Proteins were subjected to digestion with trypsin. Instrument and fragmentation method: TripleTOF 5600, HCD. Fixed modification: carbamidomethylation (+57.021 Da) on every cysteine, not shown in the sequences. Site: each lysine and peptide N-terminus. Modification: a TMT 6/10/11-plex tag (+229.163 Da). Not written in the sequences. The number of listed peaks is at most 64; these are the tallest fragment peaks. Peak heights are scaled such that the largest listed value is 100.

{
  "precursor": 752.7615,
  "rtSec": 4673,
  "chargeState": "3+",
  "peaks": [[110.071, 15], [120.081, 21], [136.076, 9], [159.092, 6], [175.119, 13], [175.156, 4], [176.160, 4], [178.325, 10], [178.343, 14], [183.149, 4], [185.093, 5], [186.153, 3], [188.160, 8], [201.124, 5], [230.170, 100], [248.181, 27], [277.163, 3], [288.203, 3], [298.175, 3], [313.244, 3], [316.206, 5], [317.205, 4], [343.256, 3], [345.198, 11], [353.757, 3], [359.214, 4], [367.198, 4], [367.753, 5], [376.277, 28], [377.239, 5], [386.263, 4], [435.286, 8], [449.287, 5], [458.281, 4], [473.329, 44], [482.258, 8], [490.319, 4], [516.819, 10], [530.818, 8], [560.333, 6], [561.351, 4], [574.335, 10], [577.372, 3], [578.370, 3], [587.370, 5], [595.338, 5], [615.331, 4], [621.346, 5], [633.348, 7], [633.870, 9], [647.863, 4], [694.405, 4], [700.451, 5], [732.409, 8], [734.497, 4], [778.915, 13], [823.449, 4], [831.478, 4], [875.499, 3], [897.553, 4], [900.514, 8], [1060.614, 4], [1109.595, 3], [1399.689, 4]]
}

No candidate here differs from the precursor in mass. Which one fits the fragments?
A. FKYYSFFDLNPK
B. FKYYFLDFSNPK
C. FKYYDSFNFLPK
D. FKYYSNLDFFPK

The peptide is FKYYSFFDLNPK (A).

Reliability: 99%
Annotation:
mz,ion
120.08,immonium F
136.08,immonium Y
230.17,cleaved tag
367.75,b2²⁺
376.28,y1
377.24,b1
449.29,b3²⁺
473.33,y2
530.82,b4²⁺
574.34,b5²⁺
587.37,y3
647.86,b6²⁺
700.45,y4
734.50,b2
778.92,b8²⁺
897.55,b3
1060.61,b4